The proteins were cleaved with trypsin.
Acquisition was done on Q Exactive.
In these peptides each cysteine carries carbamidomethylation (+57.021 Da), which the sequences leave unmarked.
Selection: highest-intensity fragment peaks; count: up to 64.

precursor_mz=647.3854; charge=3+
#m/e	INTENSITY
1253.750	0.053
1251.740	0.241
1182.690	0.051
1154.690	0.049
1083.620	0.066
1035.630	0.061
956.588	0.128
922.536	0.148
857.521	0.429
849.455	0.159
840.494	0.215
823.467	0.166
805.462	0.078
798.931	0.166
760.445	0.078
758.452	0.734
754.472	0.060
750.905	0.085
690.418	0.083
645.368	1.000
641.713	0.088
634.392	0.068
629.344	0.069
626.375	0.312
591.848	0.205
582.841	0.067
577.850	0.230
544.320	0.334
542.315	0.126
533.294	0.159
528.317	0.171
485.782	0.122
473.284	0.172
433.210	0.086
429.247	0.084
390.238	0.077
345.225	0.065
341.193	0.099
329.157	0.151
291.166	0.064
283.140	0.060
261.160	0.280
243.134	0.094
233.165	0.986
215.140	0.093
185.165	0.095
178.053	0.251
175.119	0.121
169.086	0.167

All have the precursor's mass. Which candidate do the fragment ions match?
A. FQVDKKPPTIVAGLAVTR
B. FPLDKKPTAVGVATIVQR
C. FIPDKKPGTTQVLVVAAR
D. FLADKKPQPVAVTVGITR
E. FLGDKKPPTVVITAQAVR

Candidate E, FLGDKKPPTVVITAQAVR.

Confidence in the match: 0.99
Identified fragments:
175.119  y1
345.225  y3
473.284  y4
544.320  y5
645.368  y6
758.452  y7
857.521  y8
956.588  y9
1154.690  y11
577.850  y11²⁺
1251.740  y12
626.375  y12²⁺
690.418  y13²⁺
754.472  y14²⁺
840.494  y16²⁺
261.160  b2
433.210  b4
1083.620  b10
542.315  b10²⁺
1182.690  b11
591.848  b11²⁺
582.841  b11-H2O²⁺
233.165  a2
641.713  precursor-NH3³⁺
215.140  internal IT
429.247  internal GDKK